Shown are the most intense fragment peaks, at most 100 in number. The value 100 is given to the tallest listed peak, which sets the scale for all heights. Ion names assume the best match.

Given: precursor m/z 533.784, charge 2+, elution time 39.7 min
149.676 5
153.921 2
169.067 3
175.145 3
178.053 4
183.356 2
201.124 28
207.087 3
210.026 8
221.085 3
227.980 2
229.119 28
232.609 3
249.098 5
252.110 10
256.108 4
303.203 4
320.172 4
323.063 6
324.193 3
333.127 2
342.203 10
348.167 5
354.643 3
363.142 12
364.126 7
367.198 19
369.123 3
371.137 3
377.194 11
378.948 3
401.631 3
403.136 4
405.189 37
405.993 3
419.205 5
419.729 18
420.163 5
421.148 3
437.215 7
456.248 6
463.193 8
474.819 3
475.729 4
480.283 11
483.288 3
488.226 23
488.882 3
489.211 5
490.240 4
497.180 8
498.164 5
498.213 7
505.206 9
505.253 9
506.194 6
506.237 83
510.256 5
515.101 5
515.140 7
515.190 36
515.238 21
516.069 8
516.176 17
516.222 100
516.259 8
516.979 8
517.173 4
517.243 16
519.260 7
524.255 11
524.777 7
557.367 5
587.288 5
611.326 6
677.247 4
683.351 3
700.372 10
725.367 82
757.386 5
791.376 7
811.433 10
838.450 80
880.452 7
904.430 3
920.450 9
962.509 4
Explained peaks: a2 201.124; b2 229.119; b3-H2O 324.193; b3 342.203; y3 367.198; y7++ 419.729; b4 456.248; y4 480.283; precursor-H2O++ 524.777; b5 587.288; y5 611.326; b6-NH3 683.351; b6 700.372; y6 725.367; b7 757.386; y7 838.450; b8 920.450
Assignment: DLINMIGYK - 99%
PTMs: none; Elemental formula: C48H79N11O14S; Monoisotopic mass: 1065.5529 Da; Intensity explained: 33%; Backbone bonds with an ion: 7 of 8; Protein match: Coenzyme A disulfide reductase (cdr, Q99VC0)

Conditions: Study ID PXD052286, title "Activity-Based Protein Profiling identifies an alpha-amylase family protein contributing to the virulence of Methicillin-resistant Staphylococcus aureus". Material from Staphylococcus aureus was analysed. Sample details: strain: USA300 JE2; material: cells; medium: tryptic soy agar with 100 mM MgCl2; time: 24 h growth; extract: streptavidin enrichment of probe-labelled proteins. The protein sample was treated with trypsin for digestion. Fragmentation was carried out by CID, with LTQ Orbitrap as the instrument.